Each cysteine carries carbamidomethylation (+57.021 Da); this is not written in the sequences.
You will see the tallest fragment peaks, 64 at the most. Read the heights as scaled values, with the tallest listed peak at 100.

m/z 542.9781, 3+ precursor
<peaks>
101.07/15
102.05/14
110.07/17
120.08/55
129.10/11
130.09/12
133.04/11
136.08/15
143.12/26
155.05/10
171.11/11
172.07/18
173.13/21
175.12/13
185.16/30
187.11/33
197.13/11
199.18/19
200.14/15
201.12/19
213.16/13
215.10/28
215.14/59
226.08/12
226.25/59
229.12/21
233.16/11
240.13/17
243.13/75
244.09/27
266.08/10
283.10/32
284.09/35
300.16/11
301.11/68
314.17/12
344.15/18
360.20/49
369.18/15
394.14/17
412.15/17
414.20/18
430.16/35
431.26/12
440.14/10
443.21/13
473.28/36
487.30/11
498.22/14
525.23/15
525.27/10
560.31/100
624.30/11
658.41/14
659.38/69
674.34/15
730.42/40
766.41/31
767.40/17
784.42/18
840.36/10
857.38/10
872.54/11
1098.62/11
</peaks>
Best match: VLTQSPASLAVSLGQR
Chance of being right: 99%
Modifications: none; Elemental formula: C70H123N21O23; Calculated monoisotopic mass: 1625.9101 Da; Precursor mass error: +1.5 ppm; Measured neutral mass: 1625.912 Da; Specificity: one end was not made by the enzyme
Labelled peaks:
101.07	Imm-Q
175.12	y1
185.16	a2
213.16	b2
360.20	y3
414.20	int TQSP
473.28	y4
560.31	y5
659.38	y6
730.42	y7
766.41	b8-H2O
784.42	b8
1098.62	y11

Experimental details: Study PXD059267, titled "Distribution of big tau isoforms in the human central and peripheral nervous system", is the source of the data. This sample is of Homo sapiens origin. Tissue homogenates; tau immunoprecipitated with antibody cocktail, reduced/alkylated, on-bead trypsin digestion, HLB desalting; nanoLC C18 (HSS T3) 55 min gradient on Orbitrap Exploris 480, positive mode DDA with HCD. Experimental condition: material: spinal cord. Proteins were digested with trypsin. Mass spectrometer Orbitrap Exploris 480, fragmentation HCD.